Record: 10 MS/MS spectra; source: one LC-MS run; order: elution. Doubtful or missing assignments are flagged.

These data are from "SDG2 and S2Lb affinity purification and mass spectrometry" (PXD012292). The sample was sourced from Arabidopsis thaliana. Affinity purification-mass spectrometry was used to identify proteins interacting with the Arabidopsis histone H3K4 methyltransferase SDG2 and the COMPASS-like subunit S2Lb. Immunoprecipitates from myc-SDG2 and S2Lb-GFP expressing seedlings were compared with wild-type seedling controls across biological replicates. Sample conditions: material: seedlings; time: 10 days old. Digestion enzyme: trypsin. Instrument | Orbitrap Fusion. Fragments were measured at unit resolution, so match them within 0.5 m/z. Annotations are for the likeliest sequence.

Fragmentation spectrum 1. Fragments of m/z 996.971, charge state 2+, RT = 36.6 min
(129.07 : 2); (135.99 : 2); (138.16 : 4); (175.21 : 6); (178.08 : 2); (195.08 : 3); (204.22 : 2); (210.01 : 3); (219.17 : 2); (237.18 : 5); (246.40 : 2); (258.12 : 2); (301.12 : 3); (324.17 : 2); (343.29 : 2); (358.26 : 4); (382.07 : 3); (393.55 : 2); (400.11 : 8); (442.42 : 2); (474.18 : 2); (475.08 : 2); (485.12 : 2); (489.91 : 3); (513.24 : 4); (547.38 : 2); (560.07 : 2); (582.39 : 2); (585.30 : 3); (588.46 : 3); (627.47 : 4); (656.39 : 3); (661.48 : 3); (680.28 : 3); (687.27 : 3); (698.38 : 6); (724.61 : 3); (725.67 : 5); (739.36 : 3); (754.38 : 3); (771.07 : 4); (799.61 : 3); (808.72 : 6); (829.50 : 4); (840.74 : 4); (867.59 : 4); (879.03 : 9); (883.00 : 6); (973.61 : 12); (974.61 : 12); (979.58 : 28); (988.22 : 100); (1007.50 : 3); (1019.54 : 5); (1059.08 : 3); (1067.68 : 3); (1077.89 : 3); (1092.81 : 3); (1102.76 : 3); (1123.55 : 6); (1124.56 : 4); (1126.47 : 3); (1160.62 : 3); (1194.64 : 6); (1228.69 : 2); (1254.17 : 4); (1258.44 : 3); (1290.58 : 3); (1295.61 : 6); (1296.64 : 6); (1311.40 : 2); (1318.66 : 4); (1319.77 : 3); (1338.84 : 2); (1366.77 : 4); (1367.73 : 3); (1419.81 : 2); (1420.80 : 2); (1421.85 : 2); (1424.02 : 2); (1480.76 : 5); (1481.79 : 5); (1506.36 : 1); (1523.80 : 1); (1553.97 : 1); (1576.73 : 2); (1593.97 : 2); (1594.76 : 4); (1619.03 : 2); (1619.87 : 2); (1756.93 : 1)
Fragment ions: y1 +R 175.21, y4 +MIK 547.38, y9 1123.55, y10 +A 1194.64, y11 +T 1295.61, y12 +A 1366.77, y13 +N 1480.76, y15++ +YL 879.03, b2 +(+42.01)-GH 237.18, b3 +Y 400.11, b4 +L 513.24, b5 +N 627.47, b6 +A 698.38, b2-H2O 219.17, b6-H2O 680.28, a11 1160.62, prec-H2O++ 988.22, y9 iso1 1124.56, y12 iso1 1367.73, y13 iso1 1481.79
Shortlist:
1. (+42.01)-GHYLNATAGTC(+57.02)EEMIKR, probability 40%
2. (+42.01)-GHYLNATAGTC(+57.02)EEMLKR, probability 40%

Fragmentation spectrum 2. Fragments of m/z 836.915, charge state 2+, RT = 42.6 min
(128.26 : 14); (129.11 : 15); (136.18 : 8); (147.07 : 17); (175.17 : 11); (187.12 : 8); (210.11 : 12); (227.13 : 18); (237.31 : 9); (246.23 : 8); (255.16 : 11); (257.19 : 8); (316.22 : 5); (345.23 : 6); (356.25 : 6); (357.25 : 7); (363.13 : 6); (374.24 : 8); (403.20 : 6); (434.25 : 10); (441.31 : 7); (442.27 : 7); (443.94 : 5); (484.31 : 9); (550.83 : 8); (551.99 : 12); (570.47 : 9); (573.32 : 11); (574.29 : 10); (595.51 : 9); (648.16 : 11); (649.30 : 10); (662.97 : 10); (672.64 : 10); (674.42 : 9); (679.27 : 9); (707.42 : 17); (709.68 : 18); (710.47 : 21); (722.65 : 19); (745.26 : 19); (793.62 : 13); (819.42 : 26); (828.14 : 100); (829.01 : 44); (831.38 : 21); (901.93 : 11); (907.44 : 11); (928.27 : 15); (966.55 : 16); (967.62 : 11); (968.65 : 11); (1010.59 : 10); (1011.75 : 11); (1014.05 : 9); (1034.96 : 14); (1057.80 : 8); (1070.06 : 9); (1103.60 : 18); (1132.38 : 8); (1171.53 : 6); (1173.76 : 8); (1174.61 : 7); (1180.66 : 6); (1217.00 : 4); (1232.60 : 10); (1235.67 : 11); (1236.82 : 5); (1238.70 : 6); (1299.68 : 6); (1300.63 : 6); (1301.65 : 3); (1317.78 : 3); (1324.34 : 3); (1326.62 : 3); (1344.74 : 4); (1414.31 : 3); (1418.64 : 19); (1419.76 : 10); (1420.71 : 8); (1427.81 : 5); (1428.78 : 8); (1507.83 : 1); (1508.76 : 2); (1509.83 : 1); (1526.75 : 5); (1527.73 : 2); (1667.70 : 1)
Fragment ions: y1 +K 147.07, y2 +V 246.23, y3 +Q 374.24, y5 +AQ 573.32, y6 +T 674.42, y8 +YE 966.55, y9 +H 1103.60, y10 +E 1232.60, y12 +GE 1418.64, b2 +(+42.01)-IV 255.16, b4 +GE 441.31, b5 +E 570.47, b6 +H 707.42, b9++ +YET 550.83, b10 +A 1171.53, b11 +Q 1299.68, b12 +Q 1427.81, b13 +V 1526.75, y1-H2O 129.11, y3-H2O 356.25, y3-NH3 357.25, y4-H2O 484.31, y11-NH3 1344.74, b2-H2O 237.31, b13-H2O 1508.76, a1 128.26, a2 227.13, prec-H2O++ 828.14, immonium Y 136.18, y8 iso1 967.62, b11 iso1 1300.63, y12 iso1 1419.76, b13 iso1 1527.73
Shortlist:
1. (+42.01)-IVGEEHYETAQQVK, probability 80%

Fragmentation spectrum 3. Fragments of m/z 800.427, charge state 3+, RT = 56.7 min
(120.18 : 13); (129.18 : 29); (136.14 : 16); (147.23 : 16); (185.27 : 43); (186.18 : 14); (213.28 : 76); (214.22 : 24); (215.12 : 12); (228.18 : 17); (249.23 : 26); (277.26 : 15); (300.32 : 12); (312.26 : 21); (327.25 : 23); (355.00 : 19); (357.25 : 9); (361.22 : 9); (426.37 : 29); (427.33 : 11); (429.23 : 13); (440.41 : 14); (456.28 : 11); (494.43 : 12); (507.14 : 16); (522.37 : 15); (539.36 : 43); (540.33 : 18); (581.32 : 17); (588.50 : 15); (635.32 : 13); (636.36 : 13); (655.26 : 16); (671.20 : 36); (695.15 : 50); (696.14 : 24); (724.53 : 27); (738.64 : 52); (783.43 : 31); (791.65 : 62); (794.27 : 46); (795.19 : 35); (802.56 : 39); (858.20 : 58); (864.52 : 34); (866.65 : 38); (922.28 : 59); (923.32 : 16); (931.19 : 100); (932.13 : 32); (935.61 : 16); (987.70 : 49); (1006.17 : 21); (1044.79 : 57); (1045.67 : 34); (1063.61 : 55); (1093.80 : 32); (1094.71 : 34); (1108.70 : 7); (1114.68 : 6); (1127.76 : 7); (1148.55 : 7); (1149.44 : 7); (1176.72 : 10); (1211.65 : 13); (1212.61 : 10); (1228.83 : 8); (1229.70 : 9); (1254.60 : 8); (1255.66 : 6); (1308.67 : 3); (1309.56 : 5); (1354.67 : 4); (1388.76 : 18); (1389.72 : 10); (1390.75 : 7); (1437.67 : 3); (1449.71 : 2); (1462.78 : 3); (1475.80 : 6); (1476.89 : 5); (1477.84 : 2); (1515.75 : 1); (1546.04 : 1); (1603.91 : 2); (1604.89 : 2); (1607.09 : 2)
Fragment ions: y1 +K 147.23, y3 +LT 361.22, y6++ +H(+15.99)GH 355.00, y8 +GV 864.52, y10 +AQ 1063.61, y11 +I 1176.72, y13 +PD 1388.76, y13++ 695.15, y14 +S 1475.80, y14++ 738.64, y15 +Q 1603.91, y15++ 802.56, y16++ +Q 866.65, y17++ +E 931.19, y18++ +I 987.70, y19++ +N 1044.79, b2 +VL 213.28, b3 +V 312.26, b4 +N 426.37, b5 +I 539.36, b10 1108.70, y1-H2O 129.18, b5-NH3 522.37, a2 185.27, b4 iso1 427.33, b5 iso1 540.33, y13 iso1 1389.72, y14 iso1 1476.89, y15 iso1 1604.89
Shortlist:
1. VLVNIEQQSPDIAQGVH(+15.99)GHLTK, probability 35%
2. VLVNIEQQSPDIAQGVHGH(+15.99)LTK, probability 35%

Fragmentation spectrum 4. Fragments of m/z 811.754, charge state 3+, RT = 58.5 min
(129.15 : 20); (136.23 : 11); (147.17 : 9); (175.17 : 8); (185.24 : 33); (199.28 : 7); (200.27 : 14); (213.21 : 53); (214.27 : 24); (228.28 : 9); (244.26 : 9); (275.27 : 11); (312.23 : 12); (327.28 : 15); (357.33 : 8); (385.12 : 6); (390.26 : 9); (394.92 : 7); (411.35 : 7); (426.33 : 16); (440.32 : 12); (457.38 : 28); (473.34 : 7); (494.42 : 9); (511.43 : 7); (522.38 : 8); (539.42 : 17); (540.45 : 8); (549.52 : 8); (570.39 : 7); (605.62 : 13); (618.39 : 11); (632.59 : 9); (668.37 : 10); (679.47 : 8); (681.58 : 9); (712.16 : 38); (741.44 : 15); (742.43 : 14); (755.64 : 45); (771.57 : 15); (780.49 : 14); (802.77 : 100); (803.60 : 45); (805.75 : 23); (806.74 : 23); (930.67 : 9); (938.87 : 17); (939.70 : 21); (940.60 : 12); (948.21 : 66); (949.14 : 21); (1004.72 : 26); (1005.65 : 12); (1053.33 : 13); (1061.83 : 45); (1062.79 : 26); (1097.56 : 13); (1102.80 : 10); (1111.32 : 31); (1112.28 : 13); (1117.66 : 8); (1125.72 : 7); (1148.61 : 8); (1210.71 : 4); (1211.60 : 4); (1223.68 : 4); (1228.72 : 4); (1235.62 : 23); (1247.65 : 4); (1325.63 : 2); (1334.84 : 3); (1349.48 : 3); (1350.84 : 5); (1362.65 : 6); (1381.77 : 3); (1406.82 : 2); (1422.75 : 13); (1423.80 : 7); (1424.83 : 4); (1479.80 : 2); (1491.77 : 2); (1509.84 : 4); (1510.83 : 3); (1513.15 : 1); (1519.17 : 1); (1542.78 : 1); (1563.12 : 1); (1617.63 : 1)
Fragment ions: y1 +K 147.17, y10 1097.56, y10++ 549.52, y11 +I 1210.71, y12 +D 1325.63, y13 +P 1422.75, y13++ 712.16, y14 +S 1509.84, y14++ 755.64, y17++ +EQQ 948.21, y17+++ 632.59, y18++ +I 1004.72, y19++ +N 1061.83, y20++ +V 1111.32, y20+++ 741.44, b2 +VL 213.21, b3 +V 312.23, b4 +N 426.33, b5 +I 539.42, b6 +E 668.37, b11 1223.68, y1-H2O 129.15, b5-NH3 522.38, a2 185.24, a5 511.43, y11++ or y5 605.62, b5 iso1 540.45, y13 iso1 1423.80, y14 iso1 1510.83
Shortlist:
1. VLVNIEQQSPDIAQGVHGH(+15.99)FTK, probability 45%
2. VLVNIEQQSPDIAQGVH(+15.99)GHFTK, probability 20%

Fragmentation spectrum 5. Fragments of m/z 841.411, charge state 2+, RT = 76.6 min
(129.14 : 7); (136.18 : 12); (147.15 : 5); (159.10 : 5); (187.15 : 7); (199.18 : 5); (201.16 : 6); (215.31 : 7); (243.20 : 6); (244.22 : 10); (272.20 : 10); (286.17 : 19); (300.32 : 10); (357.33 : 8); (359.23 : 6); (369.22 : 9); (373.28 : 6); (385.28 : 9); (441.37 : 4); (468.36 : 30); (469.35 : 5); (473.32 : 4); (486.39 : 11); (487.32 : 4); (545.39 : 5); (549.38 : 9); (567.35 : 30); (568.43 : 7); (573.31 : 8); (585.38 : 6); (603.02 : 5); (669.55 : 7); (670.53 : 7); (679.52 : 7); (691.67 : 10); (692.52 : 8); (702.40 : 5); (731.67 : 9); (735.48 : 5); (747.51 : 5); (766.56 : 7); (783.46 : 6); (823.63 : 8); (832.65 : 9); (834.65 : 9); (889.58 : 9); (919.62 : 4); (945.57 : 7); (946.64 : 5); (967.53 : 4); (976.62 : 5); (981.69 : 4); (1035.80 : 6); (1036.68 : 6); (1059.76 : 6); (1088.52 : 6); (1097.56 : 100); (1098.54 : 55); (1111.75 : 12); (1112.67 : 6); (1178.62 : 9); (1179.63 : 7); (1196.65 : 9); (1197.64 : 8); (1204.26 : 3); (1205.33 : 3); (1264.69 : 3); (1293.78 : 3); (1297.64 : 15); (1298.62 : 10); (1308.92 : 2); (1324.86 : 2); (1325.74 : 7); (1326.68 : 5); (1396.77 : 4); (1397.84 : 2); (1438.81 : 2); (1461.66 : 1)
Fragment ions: y9 1097.56, y9++ 549.38, y10 +V 1196.65, y11 +T 1297.64, y12 +V 1396.77, b2 +DA 187.15, b3 +V 286.17, b4 +V 385.28, b5 +T 486.39, b6 +V 585.38, y8-NH3 967.53, y10-H2O 1178.62, b5-H2O 468.36, b6-H2O 567.35, a2 159.10, prec-H2O++ 832.65, immonium Y 136.18, b5-H2O iso1 469.35, b5 iso1 487.32, b6-H2O iso1 568.43, y9 iso1 1098.54, y10 iso1 1197.64, y11 iso1 1298.62, y12 iso1 1397.84
Shortlist:
1. DAVVTVP(+15.99)AYFNDAQR, probability 45%

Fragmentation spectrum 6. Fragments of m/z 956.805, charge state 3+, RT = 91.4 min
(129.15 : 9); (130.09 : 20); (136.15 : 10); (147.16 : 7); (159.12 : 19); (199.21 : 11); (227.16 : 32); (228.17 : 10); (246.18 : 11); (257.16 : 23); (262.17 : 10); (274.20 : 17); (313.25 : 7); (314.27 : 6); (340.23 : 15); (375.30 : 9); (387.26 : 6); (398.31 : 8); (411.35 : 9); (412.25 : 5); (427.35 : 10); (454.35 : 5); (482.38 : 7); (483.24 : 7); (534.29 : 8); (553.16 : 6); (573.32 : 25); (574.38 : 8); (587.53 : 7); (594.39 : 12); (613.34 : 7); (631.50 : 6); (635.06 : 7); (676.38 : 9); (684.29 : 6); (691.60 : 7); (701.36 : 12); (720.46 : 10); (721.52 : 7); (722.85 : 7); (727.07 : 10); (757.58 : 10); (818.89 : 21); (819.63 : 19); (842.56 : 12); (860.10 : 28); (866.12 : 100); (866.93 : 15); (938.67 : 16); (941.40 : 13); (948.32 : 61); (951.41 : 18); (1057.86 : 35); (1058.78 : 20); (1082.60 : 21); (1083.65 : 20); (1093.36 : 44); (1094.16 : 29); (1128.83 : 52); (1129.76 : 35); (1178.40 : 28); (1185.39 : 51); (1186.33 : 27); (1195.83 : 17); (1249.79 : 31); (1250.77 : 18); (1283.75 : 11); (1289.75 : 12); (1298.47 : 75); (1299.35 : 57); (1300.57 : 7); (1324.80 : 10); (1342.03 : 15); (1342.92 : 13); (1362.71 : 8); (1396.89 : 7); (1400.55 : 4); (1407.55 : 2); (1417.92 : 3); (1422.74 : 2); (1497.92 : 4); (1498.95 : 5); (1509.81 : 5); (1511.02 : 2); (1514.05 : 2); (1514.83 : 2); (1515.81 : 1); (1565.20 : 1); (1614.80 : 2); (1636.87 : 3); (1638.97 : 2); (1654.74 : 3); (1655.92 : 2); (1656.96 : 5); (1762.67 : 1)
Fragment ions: y1 +K 147.16, y2 +D 262.17, y3 +I 375.30, y5 +PT 573.32, y6 +F 720.46, y9 +TFN 1082.60, y10 +I 1195.83, y11 +E 1324.80, y12++ +K 727.07, y13 +W(+15.99) 1654.74, y17++ 1057.86, y18++ +A 1093.36, y19++ +A 1128.83, y20++ +L 1185.39, y21++ +E 1249.79, y22++ +P 1298.47, y22+++ 866.12, y23++ +S 1342.03, b2 +WS 274.20, b5 +PEL 613.34, b6 +A 684.29, y1-H2O 129.15, y1-NH3 130.09, y13-H2O 1636.87, y13-H2O++ 818.89, a2 246.18, immonium W 159.12, y5 iso1 574.38, y13 iso1 1655.92
Shortlist:
1. WSPELAAAC(+57.02)EVW(+15.99)KEITFNFPTIDK, probability 65%

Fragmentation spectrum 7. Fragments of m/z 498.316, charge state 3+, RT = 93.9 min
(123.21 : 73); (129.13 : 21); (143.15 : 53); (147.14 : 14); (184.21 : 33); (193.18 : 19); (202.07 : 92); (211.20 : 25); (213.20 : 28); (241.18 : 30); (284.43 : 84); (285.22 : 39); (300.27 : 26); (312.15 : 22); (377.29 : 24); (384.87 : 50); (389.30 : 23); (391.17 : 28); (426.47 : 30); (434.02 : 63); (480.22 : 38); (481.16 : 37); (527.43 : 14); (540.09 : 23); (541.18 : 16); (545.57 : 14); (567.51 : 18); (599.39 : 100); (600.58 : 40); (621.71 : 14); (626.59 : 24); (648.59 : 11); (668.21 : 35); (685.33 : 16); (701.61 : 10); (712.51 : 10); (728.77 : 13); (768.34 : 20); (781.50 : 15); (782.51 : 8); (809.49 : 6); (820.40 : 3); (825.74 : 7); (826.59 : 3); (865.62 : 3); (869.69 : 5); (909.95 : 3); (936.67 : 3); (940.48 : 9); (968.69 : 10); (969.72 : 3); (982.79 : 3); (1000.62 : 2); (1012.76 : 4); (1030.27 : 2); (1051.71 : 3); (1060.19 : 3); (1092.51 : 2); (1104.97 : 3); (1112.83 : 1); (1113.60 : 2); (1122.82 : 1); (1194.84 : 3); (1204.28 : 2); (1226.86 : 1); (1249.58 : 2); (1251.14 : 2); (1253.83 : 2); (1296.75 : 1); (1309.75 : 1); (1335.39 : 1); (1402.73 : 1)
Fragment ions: y1 +K 147.14, y3 +LE 389.30, y5 +PI 599.39, y5++ 300.27, y6 +I 712.51, y7 +I 825.74, y8 +D 940.48, b2 +(+26.02)-IT 241.18, b3 +A 312.15, b7 781.50, b7++ 391.17, y1-H2O 129.13, y9-NH3 1051.71, a2 213.20, y5 iso1 600.58, b7 iso1 782.51, y7 iso1 826.59
Shortlist:
1. (+26.02)-ITAIKDIIPILEK, probability 85%
PTMs: an acetaldehyde adduct on the N-terminus
Cleavages seen: 8 of 12
Stretches of unproven order: I1-T2, I4-K5, P9-I10, L11-E12

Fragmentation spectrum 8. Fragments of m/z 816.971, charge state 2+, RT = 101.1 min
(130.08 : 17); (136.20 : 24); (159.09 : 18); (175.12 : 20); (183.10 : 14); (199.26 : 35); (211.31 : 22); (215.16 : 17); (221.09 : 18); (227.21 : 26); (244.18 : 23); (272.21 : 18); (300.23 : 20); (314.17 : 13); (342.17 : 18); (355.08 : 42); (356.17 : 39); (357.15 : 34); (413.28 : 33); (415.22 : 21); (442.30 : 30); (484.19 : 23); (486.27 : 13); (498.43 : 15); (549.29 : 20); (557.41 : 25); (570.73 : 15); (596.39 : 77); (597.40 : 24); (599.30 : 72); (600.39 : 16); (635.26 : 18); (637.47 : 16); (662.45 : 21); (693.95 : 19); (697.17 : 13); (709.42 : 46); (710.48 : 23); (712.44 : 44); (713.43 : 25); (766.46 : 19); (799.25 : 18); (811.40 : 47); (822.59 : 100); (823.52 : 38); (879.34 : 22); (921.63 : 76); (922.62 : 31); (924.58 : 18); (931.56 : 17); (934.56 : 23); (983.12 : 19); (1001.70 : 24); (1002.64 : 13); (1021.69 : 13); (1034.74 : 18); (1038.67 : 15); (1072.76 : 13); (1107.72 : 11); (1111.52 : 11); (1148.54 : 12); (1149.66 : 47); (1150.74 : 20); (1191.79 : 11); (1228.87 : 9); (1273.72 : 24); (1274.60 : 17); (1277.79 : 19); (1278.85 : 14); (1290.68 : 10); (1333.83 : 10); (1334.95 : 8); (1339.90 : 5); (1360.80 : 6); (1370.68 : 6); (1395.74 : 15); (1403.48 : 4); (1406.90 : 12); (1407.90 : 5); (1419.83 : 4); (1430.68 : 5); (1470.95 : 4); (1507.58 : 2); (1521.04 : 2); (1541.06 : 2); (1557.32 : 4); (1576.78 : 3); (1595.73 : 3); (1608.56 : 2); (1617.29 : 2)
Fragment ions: y1 +R 175.12, y2 +P 272.21, y6 596.39, y7 +I 709.42, y8 +I 822.59, y9 +V 921.63, y10 +L 1034.74, y11 +D 1149.66, y13 +GA 1277.79, y14 +E 1406.90, b2 +(+42.01)-AL 227.21, b4 +EG 413.28, b5 +A 484.19, b6 +D 599.30, b7 +L 712.44, b8 +V 811.40, b9 +I 924.58, a2 199.26, a14 1333.83, y6 iso1 597.40, b6 iso1 600.39, y7 iso1 710.48, b7 iso1 713.43, y8 iso1 823.52, y9 iso1 922.62, y11 iso1 1150.74, y13 iso1 1278.85, y14 iso1 1407.90
Shortlist:
1. (+42.01)-ALEGADLVIIPAGVPR, probability 90%
PTMs: acetylation on the N-terminus
Cleavages seen: 11 of 15
Stretches of unproven order: A1-L2, P11-V14

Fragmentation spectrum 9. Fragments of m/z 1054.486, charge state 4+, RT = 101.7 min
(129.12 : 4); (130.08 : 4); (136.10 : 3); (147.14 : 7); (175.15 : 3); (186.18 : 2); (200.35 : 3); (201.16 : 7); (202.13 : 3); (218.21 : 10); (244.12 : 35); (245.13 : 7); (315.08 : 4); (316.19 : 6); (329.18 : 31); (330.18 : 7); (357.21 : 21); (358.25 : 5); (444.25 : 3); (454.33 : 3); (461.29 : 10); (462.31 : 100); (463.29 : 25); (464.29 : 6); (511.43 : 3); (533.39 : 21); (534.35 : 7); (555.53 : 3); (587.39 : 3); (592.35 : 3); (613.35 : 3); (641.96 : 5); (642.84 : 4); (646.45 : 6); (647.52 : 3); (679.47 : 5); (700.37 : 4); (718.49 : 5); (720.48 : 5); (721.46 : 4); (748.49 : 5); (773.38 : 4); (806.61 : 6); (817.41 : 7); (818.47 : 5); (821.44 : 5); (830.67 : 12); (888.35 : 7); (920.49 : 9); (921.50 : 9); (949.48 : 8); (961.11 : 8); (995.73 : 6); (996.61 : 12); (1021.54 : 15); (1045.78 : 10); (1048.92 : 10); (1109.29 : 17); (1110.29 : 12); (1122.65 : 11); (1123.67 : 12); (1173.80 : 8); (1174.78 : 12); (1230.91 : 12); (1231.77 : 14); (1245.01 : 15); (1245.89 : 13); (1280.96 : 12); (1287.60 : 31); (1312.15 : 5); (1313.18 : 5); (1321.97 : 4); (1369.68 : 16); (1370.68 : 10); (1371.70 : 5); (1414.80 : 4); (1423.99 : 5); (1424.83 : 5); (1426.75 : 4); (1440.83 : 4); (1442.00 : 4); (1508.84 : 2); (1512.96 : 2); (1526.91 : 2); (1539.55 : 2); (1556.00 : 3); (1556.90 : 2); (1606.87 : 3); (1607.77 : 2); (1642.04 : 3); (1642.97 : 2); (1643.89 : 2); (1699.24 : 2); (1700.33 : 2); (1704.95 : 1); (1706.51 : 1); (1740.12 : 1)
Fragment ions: y1 +K 147.14, y2 +A 218.21, y4 +PF 462.31, y5 +A 533.39, y6 +L 646.45, y7 +C(+57.02) 806.61, y8 +N 920.49, y9 +T 1021.54, y9++ 511.43, y10 +T 1122.65, y11++ +C(+57.02) 641.96, y12 +S 1369.68, y13 +A 1440.83, y23++ 1231.77, y24++ +Y 1313.18, b3 +GAD 244.12, b4 +I 357.21, b5 +P 454.33, b7 +TY 718.49, b8 +V 817.41, b22++ 1174.78, b24++ +II 1287.60, y2-NH3 201.16, b7-H2O 700.37, a4 329.18, immonium Y 136.10, b4 iso1 358.25, y4 iso1 463.29, y5 iso1 534.35, y6 iso1 647.52, y13 iso1 1442.00
Shortlist:
1. GADIPTYVMGVNEQDYGHDVAN(+0.98)IISNASC(+57.02)TTNC(+57.02)LAPFAK, probability 65%
2. GADIPTYVMGVNEQDYGHDVANIISNASC(+57.02)TTNC(+57.02)LAPFAK via the M+1 peak, probability 5%
3. GADIPTYVMGVNEQDYGHDVANIISN(+0.98)ASC(+57.02)TTNC(+57.02)LAPFAK, probability 5%

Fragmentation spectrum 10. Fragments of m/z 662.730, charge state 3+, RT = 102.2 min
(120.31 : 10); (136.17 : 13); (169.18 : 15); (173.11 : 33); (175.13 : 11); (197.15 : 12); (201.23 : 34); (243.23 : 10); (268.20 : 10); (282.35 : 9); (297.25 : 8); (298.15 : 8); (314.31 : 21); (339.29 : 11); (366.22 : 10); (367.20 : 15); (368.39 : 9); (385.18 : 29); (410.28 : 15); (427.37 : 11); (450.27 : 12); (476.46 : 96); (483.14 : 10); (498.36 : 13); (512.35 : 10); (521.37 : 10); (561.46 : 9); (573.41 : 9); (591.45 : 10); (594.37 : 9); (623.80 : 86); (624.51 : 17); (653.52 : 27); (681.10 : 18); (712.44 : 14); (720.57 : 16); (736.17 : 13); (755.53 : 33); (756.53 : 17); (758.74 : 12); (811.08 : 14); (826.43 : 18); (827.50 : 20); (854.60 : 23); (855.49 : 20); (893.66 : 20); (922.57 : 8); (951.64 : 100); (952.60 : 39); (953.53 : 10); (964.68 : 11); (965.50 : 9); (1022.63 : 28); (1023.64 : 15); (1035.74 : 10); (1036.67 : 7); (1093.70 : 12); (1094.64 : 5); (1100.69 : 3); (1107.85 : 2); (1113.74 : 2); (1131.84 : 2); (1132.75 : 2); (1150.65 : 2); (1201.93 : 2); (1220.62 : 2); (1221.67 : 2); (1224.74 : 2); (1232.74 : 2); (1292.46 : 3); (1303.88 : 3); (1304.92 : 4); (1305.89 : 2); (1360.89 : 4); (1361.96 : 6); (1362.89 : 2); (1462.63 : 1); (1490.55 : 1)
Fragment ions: none
Shortlist: no confident match